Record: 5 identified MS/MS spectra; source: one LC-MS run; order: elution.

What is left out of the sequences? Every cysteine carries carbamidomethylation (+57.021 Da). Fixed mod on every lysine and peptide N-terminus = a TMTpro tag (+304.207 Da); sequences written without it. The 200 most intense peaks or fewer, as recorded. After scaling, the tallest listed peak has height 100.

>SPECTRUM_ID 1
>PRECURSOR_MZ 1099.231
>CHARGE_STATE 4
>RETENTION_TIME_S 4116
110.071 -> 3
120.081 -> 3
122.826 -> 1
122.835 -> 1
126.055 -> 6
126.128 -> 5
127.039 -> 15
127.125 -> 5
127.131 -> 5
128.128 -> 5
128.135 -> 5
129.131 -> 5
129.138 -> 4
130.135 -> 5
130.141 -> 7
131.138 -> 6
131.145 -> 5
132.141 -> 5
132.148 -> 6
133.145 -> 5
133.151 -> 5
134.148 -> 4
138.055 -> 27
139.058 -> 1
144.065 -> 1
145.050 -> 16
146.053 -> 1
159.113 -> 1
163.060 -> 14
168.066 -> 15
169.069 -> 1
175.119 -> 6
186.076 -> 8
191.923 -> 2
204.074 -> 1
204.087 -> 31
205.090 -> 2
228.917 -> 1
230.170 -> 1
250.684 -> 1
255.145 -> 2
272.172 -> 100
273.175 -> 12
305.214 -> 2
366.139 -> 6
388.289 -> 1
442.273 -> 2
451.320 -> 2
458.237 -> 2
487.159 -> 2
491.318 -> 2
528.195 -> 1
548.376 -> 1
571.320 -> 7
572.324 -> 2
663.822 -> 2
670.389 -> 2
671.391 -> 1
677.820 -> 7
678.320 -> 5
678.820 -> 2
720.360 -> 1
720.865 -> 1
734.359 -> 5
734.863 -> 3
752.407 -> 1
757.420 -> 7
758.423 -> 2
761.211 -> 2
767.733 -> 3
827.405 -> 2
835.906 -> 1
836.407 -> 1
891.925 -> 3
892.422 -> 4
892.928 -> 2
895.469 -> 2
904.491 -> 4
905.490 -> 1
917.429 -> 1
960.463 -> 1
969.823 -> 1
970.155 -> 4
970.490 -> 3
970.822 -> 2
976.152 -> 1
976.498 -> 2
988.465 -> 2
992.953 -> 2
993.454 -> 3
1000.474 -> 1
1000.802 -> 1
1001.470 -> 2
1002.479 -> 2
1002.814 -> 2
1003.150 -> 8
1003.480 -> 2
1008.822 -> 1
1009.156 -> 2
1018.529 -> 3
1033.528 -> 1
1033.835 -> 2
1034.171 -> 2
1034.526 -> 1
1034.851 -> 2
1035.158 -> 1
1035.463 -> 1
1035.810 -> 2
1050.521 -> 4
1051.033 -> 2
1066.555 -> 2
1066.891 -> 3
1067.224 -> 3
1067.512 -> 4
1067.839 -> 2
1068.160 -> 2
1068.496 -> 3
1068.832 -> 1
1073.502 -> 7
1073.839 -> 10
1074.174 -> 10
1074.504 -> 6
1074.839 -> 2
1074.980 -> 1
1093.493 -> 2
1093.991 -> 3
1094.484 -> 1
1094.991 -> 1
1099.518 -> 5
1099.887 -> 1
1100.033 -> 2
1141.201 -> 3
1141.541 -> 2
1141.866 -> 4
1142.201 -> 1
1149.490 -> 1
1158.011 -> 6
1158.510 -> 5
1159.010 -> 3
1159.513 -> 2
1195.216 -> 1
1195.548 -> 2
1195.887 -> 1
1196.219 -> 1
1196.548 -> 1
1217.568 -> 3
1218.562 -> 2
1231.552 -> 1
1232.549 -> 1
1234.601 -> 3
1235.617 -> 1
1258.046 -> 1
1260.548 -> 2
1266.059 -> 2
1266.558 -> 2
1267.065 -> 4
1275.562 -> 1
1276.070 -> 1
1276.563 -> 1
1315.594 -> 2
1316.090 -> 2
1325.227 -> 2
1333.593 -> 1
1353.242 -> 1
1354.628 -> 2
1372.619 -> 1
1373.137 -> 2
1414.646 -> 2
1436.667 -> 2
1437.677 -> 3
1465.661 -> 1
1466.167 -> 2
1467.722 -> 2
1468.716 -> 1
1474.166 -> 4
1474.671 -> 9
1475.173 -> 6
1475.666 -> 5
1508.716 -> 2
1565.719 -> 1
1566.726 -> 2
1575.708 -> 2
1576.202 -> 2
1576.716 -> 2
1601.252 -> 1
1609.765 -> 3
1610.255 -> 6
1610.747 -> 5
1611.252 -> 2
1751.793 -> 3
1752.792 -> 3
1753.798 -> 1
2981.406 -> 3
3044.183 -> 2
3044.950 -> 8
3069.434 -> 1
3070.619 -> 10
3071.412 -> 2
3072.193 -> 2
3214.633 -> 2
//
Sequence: HNN[Glycan:HexNAc2Hex6]DTQHIWESDSNEFSVIADPR, 90%
Formula: C175[13C]7H278N38[15N]2O85
Calculated monoisotopic mass: 4392.8836 Da
Fragment ions:
m/z 175.119: y1 +R
m/z 272.172: y2 +P
m/z 458.237: y4 +AD
m/z 571.320: y5 +I
m/z 670.389: y6 +V
m/z 757.420: y7 +S
m/z 904.491: y8 +F
m/z 1234.601: y11 +SNE
m/z 1436.667: y13 +SD
m/z 1565.719: y14 +E
m/z 1751.793: y15 +W
m/z 1001.470: y17 2+ +HI
m/z 442.273: b1 +H
m/z 1372.619: b21 2+
m/z 255.145: y2-NH3
m/z 992.953: y17-NH3 2+
m/z 138.055: ox HexNAc fragment
m/z 144.065: ox HexNAc fragment
m/z 168.066: ox HexNAc-2H2O
m/z 186.076: ox HexNAc-H2O
m/z 204.087: ox HexNAc
m/z 366.139: ox HexHexNAc
m/z 528.195: ox Hex2HexNAc
m/z 1073.502: Y1 3+
m/z 1141.201: Y2 3+
m/z 1609.765: Y1 2+
m/z 110.071: imm(H)
m/z 120.081: imm(F)
m/z 305.214: whole tag
m/z 126.128: tag reporter
m/z 127.125: tag reporter
m/z 127.131: tag reporter
m/z 128.128: tag reporter
m/z 128.135: tag reporter
m/z 129.131: tag reporter
m/z 129.138: tag reporter
m/z 130.135: tag reporter
m/z 130.141: tag reporter
m/z 131.138: tag reporter
m/z 131.145: tag reporter
m/z 132.141: tag reporter
m/z 132.148: tag reporter
m/z 133.145: tag reporter
m/z 133.151: tag reporter
m/z 134.148: tag reporter
m/z 139.058: ox HexNAc fragment isotope
m/z 169.069: ox HexNAc-2H2O isotope
m/z 205.090: ox HexNAc isotope
m/z 273.175: y2 isotope
m/z 572.324: y5 isotope
m/z 671.391: y6 isotope
m/z 758.423: y7 isotope
m/z 905.490: y8 isotope
m/z 993.454: y17-NH3 2+ isotope
m/z 1073.839: Y1 3+ isotope
m/z 1074.174: Y1 3+ 2nd isotope
m/z 1074.504: Y1 3+ 3rd isotope
m/z 1141.541: Y2 3+ isotope
m/z 1141.866: Y2 3+ 2nd isotope
m/z 1142.201: Y2 3+ 3rd isotope
m/z 1437.677: y13 isotope
m/z 1566.726: y14 isotope
m/z 1610.255: Y1 2+ isotope
m/z 1610.747: Y1 2+ 2nd isotope
m/z 1611.252: Y1 2+ 3rd isotope
m/z 1752.792: y15 isotope
m/z 1753.798: y15 2nd isotope

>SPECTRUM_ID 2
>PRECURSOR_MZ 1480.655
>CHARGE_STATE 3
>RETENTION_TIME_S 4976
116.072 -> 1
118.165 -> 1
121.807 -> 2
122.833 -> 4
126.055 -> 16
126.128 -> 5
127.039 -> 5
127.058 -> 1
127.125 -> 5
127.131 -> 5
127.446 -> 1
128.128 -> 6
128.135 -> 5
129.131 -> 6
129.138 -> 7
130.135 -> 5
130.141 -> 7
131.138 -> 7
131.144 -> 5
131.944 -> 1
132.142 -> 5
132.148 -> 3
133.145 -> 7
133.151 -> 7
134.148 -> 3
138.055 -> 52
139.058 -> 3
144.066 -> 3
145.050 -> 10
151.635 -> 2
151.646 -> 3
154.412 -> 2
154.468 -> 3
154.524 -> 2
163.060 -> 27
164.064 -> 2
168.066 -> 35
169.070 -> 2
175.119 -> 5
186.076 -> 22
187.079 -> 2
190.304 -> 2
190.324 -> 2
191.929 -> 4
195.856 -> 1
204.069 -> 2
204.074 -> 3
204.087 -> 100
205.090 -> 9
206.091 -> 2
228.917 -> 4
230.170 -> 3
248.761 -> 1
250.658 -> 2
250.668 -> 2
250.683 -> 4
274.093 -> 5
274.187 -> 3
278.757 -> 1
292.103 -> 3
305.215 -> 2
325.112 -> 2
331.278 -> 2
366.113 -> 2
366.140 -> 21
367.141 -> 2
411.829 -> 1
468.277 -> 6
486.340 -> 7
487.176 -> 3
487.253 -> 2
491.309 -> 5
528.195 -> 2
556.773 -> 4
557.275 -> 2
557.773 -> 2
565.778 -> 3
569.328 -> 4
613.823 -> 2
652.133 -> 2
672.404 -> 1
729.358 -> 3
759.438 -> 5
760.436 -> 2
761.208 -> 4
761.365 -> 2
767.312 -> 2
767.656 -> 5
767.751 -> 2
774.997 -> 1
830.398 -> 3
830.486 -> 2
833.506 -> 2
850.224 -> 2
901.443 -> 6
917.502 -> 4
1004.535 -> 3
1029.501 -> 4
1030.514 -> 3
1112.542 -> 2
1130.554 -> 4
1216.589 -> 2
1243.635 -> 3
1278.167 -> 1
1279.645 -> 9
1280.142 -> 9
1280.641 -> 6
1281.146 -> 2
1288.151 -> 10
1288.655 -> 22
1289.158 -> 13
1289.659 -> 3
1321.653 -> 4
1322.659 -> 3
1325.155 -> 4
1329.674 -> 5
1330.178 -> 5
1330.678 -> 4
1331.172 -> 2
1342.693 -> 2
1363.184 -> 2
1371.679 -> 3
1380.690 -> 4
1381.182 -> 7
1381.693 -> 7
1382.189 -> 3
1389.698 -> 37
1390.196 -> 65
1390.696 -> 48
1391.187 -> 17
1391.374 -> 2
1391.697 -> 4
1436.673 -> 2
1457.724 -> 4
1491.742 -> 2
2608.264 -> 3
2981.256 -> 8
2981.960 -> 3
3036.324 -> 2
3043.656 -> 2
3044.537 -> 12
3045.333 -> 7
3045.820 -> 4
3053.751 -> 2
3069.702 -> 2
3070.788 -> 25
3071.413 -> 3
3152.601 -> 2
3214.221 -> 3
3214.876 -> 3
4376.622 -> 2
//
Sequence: YTCTAQTIVDNSSASADLVVR with an N-glycan of about 1865 Da, composition not settled, 90%
Fragment ions:
m/z 175.119: y1 +R
m/z 274.187: y2 +V
m/z 486.340: y4 +LV
m/z 672.404: y6 +AD
m/z 759.438: y7 +S
m/z 830.486: y8 +A
m/z 917.502: y9 +S
m/z 1004.535: y10 +S
m/z 468.277: b1 +Y
m/z 569.328: b2 +T
m/z 729.358: b3 +C
m/z 830.398: b4 +T
m/z 901.443: b5 +A
m/z 1029.501: b6 +Q
m/z 1130.554: b7 +T
m/z 1243.635: b8 +I
m/z 1342.693: b9 +V
m/z 1457.724: b10 +D
m/z 1216.589: y12-NH3
m/z 1112.542: b7-H2O
m/z 138.055: ox HexNAc fragment
m/z 144.066: ox HexNAc fragment
m/z 168.066: ox HexNAc-2H2O
m/z 186.076: ox HexNAc-H2O
m/z 204.087: ox HexNAc
m/z 366.140: ox HexHexNAc
m/z 528.195: ox Hex2HexNAc
m/z 1288.151: Y0 2+
m/z 1389.698: Y1 2+
m/z 305.215: whole tag
m/z 126.128: tag reporter
m/z 127.125: tag reporter
m/z 127.131: tag reporter
m/z 128.128: tag reporter
m/z 128.135: tag reporter
m/z 129.131: tag reporter
m/z 129.138: tag reporter
m/z 130.135: tag reporter
m/z 130.141: tag reporter
m/z 131.138: tag reporter
m/z 131.144: tag reporter
m/z 132.142: tag reporter
m/z 132.148: tag reporter
m/z 133.145: tag reporter
m/z 133.151: tag reporter
m/z 134.148: tag reporter
m/z 139.058: ox HexNAc fragment isotope
m/z 169.070: ox HexNAc-2H2O isotope
m/z 187.079: ox HexNAc-H2O isotope
m/z 205.090: ox HexNAc isotope
m/z 206.091: ox HexNAc 2nd isotope
m/z 367.141: ox HexHexNAc isotope
m/z 760.436: y7 isotope
m/z 1288.655: Y0 2+ isotope
m/z 1289.158: Y0 2+ 2nd isotope
m/z 1289.659: Y0 2+ 3rd isotope
m/z 1390.196: Y1 2+ isotope
m/z 1390.696: Y1 2+ 2nd isotope
m/z 1391.187: Y1 2+ 3rd isotope

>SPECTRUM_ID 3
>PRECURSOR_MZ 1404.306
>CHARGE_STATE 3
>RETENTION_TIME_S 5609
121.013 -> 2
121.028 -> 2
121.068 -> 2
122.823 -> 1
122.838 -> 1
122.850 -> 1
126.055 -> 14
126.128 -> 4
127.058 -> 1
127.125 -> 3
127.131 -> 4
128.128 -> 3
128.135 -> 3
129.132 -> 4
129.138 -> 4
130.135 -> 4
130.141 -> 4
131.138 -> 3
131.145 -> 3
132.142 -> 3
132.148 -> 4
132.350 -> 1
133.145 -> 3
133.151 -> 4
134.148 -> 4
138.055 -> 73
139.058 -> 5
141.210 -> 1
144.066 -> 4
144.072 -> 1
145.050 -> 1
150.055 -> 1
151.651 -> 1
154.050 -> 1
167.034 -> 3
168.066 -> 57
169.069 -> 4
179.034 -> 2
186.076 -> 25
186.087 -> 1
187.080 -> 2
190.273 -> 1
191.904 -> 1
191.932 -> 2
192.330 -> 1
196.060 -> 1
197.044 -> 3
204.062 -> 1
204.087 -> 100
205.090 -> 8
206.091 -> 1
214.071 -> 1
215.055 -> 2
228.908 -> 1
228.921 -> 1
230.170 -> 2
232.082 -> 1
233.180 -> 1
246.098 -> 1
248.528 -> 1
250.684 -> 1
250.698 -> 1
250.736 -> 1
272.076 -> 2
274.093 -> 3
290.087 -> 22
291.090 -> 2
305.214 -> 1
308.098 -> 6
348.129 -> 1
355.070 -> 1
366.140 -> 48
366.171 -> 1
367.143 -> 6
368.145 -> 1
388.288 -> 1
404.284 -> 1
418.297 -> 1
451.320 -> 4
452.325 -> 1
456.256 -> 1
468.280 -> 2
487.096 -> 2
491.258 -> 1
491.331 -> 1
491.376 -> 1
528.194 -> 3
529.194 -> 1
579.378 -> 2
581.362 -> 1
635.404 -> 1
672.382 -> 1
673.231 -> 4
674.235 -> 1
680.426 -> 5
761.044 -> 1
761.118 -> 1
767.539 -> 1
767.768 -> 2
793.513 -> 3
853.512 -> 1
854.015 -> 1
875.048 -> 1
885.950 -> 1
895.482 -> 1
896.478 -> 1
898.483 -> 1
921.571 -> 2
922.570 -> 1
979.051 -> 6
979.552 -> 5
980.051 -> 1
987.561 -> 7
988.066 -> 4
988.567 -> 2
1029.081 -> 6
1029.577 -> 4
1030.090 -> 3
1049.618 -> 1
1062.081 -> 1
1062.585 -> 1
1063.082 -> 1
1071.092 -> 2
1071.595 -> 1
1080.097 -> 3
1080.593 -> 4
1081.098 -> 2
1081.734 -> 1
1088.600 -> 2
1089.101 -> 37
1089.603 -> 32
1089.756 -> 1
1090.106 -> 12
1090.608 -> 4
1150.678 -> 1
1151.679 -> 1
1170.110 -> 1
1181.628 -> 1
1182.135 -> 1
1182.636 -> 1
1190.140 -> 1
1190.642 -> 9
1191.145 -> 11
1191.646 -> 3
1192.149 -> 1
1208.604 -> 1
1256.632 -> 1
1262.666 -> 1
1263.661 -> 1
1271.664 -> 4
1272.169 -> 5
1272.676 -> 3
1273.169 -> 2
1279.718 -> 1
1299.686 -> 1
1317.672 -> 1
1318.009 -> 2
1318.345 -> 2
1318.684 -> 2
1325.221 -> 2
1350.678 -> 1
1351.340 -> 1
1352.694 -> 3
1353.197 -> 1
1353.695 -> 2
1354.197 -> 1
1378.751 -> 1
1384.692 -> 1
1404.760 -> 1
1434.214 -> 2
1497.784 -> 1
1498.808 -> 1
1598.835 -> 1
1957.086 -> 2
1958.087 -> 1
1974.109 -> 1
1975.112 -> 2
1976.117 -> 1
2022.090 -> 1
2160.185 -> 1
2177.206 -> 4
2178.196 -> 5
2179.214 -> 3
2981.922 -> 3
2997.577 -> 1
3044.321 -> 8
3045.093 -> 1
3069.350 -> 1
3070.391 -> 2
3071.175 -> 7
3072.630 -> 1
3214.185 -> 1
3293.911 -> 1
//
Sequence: YLN[Glycan:HexNAc4Hex5NeuGc2]ETQQLTQK, 90%
Formula: C159[13C]14H282N24[15N]4O90
Calculated monoisotopic mass: 4209.8702 Da
Fragment ions:
m/z 451.320: y1 +K
m/z 579.378: y2 +Q
m/z 680.426: y3 +T
m/z 793.513: y4 +L
m/z 921.571: y5 +Q
m/z 1049.618: y6 +Q
m/z 1150.678: y7 +T
m/z 468.280: b1 +Y
m/z 581.362: b2 +L
m/z 138.055: ox HexNAc fragment
m/z 144.066: ox HexNAc fragment
m/z 168.066: ox HexNAc-2H2O
m/z 186.076: ox HexNAc-H2O
m/z 204.087: ox HexNAc
m/z 290.087: ox NeuGc-H2O
m/z 308.098: ox NeuGc
m/z 366.140: ox HexHexNAc
m/z 528.194: ox Hex2HexNAc
m/z 987.561: Y0 2+
m/z 1089.101: Y1 2+
m/z 1190.642: Y2 2+
m/z 1271.664: Y3 2+
m/z 1352.694: Y4 2+
m/z 1974.109: Y0
m/z 2177.206: Y1
m/z 305.214: whole tag
m/z 126.128: tag reporter
m/z 127.125: tag reporter
m/z 127.131: tag reporter
m/z 128.128: tag reporter
m/z 128.135: tag reporter
m/z 129.132: tag reporter
m/z 129.138: tag reporter
m/z 130.135: tag reporter
m/z 130.141: tag reporter
m/z 131.138: tag reporter
m/z 131.145: tag reporter
m/z 132.142: tag reporter
m/z 132.148: tag reporter
m/z 133.145: tag reporter
m/z 133.151: tag reporter
m/z 134.148: tag reporter
m/z 139.058: ox HexNAc fragment isotope
m/z 169.069: ox HexNAc-2H2O isotope
m/z 187.080: ox HexNAc-H2O isotope
m/z 205.090: ox HexNAc isotope
m/z 206.091: ox HexNAc 2nd isotope
m/z 291.090: ox NeuGc-H2O isotope
m/z 367.143: ox HexHexNAc isotope
m/z 368.145: ox HexHexNAc 2nd isotope
m/z 452.325: y1 isotope
m/z 529.194: ox Hex2HexNAc isotope
m/z 922.570: y5 isotope
m/z 988.066: Y0 2+ isotope
m/z 988.567: Y0 2+ 2nd isotope
m/z 1089.603: Y1 2+ isotope
m/z 1090.106: Y1 2+ 2nd isotope
m/z 1090.608: Y1 2+ 3rd isotope
m/z 1151.679: y7 isotope
m/z 1191.145: Y2 2+ isotope
m/z 1191.646: Y2 2+ 2nd isotope
m/z 1192.149: Y2 2+ 3rd isotope
m/z 1272.169: Y3 2+ isotope
m/z 1272.676: Y3 2+ 2nd isotope
m/z 1273.169: Y3 2+ 3rd isotope
m/z 1353.197: Y4 2+ isotope
m/z 1353.695: Y4 2+ 2nd isotope
m/z 1354.197: Y4 2+ 3rd isotope
m/z 1975.112: Y0 isotope
m/z 1976.117: Y0 2nd isotope
m/z 2178.196: Y1 isotope
m/z 2179.214: Y1 2nd isotope

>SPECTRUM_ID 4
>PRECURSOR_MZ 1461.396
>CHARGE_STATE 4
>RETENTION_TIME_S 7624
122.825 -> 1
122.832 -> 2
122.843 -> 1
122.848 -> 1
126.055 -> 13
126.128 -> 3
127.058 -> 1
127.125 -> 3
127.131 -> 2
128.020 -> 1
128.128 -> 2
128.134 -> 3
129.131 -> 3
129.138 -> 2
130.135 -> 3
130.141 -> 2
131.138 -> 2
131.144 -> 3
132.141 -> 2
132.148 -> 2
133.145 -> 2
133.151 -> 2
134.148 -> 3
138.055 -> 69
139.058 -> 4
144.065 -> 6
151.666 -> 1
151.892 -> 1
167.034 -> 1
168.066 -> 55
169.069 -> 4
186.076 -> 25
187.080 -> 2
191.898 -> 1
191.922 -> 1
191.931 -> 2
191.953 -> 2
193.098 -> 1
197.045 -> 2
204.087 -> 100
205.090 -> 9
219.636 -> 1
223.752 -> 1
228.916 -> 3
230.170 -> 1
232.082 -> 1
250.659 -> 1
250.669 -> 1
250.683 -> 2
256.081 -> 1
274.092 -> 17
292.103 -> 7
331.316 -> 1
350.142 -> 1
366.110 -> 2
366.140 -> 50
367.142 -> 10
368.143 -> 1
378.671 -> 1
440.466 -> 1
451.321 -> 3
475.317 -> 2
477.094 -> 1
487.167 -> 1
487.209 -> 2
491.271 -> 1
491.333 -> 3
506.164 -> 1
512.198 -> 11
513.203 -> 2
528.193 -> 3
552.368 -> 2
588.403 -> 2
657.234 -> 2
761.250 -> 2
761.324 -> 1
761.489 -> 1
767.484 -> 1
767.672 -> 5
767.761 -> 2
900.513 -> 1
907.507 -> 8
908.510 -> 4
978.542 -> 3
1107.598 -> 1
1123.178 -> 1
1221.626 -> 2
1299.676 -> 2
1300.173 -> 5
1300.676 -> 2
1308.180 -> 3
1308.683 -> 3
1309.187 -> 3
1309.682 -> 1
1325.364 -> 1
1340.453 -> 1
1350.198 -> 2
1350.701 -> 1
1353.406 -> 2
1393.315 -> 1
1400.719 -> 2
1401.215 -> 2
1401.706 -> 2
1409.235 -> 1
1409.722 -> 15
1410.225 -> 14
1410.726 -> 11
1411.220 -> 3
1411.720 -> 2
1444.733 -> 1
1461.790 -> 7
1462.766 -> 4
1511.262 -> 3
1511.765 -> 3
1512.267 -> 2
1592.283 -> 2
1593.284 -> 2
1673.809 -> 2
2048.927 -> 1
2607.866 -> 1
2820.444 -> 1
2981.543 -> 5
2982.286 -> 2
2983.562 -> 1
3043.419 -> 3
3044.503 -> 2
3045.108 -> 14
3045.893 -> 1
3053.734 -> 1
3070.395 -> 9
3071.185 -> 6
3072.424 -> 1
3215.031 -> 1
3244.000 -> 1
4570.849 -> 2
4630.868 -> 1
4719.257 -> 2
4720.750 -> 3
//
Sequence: AVISMLNETMNEAPEETK plus an N-glycan near 3227 Da; its composition is open, 90%
Fragment ions:
m/z 451.321: y1 +K
m/z 552.368: y2 +T
m/z 907.507: y5 +PEE
m/z 978.542: y6 +A
m/z 1221.626: y8 +NE
m/z 475.317: b2 +AV
m/z 588.403: b3 +I
m/z 138.055: ox HexNAc fragment
m/z 144.065: ox HexNAc fragment
m/z 168.066: ox HexNAc-2H2O
m/z 186.076: ox HexNAc-H2O
m/z 204.087: ox HexNAc
m/z 274.092: ox NeuAc-H2O
m/z 292.103: ox NeuAc
m/z 366.140: ox HexHexNAc
m/z 512.198: ox HexHexNAcFuc
m/z 528.193: ox Hex2HexNAc
m/z 657.234: ox HexHexNAcNeuAc
m/z 1308.180: Y0 2+
m/z 1409.722: Y1 2+
m/z 1511.262: Y2 2+
m/z 1592.283: Y3 2+
m/z 126.128: tag reporter
m/z 127.125: tag reporter
m/z 127.131: tag reporter
m/z 128.128: tag reporter
m/z 128.134: tag reporter
m/z 129.131: tag reporter
m/z 129.138: tag reporter
m/z 130.135: tag reporter
m/z 130.141: tag reporter
m/z 131.138: tag reporter
m/z 131.144: tag reporter
m/z 132.141: tag reporter
m/z 132.148: tag reporter
m/z 133.145: tag reporter
m/z 133.151: tag reporter
m/z 134.148: tag reporter
m/z 139.058: ox HexNAc fragment isotope
m/z 169.069: ox HexNAc-2H2O isotope
m/z 187.080: ox HexNAc-H2O isotope
m/z 205.090: ox HexNAc isotope
m/z 367.142: ox HexHexNAc isotope
m/z 368.143: ox HexHexNAc 2nd isotope
m/z 513.203: ox HexHexNAcFuc isotope
m/z 908.510: y5 isotope
m/z 1308.683: Y0 2+ isotope
m/z 1309.187: Y0 2+ 2nd isotope
m/z 1309.682: Y0 2+ 3rd isotope
m/z 1410.225: Y1 2+ isotope
m/z 1410.726: Y1 2+ 2nd isotope
m/z 1411.220: Y1 2+ 3rd isotope
m/z 1511.765: Y2 2+ isotope
m/z 1512.267: Y2 2+ 2nd isotope

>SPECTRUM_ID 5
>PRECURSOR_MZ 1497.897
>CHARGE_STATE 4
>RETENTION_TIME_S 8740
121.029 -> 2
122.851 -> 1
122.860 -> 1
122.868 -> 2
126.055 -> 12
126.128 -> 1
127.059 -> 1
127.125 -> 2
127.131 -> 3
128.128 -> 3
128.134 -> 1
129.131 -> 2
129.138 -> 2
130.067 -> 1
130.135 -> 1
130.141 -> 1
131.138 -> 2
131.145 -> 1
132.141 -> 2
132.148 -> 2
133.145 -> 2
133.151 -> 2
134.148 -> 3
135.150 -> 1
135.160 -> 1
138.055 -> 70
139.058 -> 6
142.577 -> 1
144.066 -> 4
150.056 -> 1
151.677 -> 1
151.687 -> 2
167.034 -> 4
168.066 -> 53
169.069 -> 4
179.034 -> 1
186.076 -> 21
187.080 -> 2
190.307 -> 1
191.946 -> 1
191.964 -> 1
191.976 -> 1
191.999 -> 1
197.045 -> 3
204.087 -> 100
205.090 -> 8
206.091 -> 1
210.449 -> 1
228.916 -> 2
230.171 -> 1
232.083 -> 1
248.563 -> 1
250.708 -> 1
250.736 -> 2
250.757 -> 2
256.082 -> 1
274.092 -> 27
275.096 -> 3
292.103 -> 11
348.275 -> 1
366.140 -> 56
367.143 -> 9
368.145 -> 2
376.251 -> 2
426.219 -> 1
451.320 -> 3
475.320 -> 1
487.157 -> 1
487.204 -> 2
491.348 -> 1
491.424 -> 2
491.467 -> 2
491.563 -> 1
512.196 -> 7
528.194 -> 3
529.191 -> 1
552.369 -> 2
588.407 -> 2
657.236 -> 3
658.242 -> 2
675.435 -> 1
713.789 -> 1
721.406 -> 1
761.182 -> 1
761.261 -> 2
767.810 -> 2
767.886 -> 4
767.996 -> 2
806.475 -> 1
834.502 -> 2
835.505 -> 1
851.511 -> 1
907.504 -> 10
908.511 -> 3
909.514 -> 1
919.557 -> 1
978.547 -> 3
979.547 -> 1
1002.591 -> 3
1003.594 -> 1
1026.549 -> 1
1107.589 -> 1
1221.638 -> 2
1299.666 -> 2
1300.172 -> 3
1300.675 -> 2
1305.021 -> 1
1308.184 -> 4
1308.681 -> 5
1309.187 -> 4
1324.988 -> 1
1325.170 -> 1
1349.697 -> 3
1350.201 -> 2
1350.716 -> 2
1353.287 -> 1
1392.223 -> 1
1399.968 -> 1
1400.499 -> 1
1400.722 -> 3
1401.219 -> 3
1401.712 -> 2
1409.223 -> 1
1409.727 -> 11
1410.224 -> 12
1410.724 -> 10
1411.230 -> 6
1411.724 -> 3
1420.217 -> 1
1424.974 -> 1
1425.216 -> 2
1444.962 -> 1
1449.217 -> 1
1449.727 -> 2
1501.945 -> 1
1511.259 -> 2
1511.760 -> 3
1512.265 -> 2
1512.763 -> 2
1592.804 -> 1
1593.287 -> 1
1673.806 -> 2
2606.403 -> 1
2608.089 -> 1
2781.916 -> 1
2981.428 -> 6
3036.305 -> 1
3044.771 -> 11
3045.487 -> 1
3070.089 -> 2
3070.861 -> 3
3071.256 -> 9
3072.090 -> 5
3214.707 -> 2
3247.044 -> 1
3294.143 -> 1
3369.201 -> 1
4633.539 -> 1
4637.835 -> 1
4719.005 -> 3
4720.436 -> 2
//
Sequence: AVISMLN[Glycan:HexNAc6Hex7Fuc1NeuAc3]ETMNEAPEETK selected as M+1, 90%
Formula: C228[13C]14H398N32[15N]4O131S2
Calculated monoisotopic mass: 5986.5381 Da
Fragment ions:
m/z 451.320: y1 +K
m/z 552.369: y2 +T
m/z 907.504: y5 +PEE
m/z 978.547: y6 +A
m/z 1107.589: y7 +E
m/z 1221.638: y8 +N
m/z 376.251: b1 +A
m/z 588.407: b3 +VI
m/z 675.435: b4 +S
m/z 806.475: b5 +M
m/z 919.557: b6 +L
m/z 138.055: ox HexNAc fragment
m/z 144.066: ox HexNAc fragment
m/z 168.066: ox HexNAc-2H2O
m/z 186.076: ox HexNAc-H2O
m/z 204.087: ox HexNAc
m/z 274.092: ox NeuAc-H2O
m/z 292.103: ox NeuAc
m/z 366.140: ox HexHexNAc
m/z 512.196: ox HexHexNAcFuc
m/z 528.194: ox Hex2HexNAc
m/z 657.236: ox HexHexNAcNeuAc
m/z 1308.184: Y0 2+
m/z 1409.727: Y1 2+
m/z 1511.259: Y2 2+
m/z 126.128: tag reporter
m/z 127.125: tag reporter
m/z 127.131: tag reporter
m/z 128.128: tag reporter
m/z 128.134: tag reporter
m/z 129.131: tag reporter
m/z 129.138: tag reporter
m/z 130.135: tag reporter
m/z 130.141: tag reporter
m/z 131.138: tag reporter
m/z 131.145: tag reporter
m/z 132.141: tag reporter
m/z 132.148: tag reporter
m/z 133.145: tag reporter
m/z 133.151: tag reporter
m/z 134.148: tag reporter
m/z 135.150: tag reporter
m/z 135.160: tag reporter
m/z 139.058: ox HexNAc fragment isotope
m/z 169.069: ox HexNAc-2H2O isotope
m/z 187.080: ox HexNAc-H2O isotope
m/z 205.090: ox HexNAc isotope
m/z 206.091: ox HexNAc 2nd isotope
m/z 275.096: ox NeuAc-H2O isotope
m/z 367.143: ox HexHexNAc isotope
m/z 368.145: ox HexHexNAc 2nd isotope
m/z 658.242: ox HexHexNAcNeuAc isotope
m/z 908.511: y5 isotope
m/z 909.514: y5 2nd isotope
m/z 979.547: y6 isotope
m/z 1308.681: Y0 2+ isotope
m/z 1309.187: Y0 2+ 2nd isotope
m/z 1410.224: Y1 2+ isotope
m/z 1410.724: Y1 2+ 2nd isotope
m/z 1411.230: Y1 2+ 3rd isotope
m/z 1511.760: Y2 2+ isotope
m/z 1512.265: Y2 2+ 2nd isotope
m/z 1512.763: Y2 2+ 3rd isotope

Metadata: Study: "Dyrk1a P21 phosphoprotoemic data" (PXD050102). This one is from Mus musculus. Digestion: trypsin. Acquisition details: instrument Orbitrap Fusion, fragmentation HCD.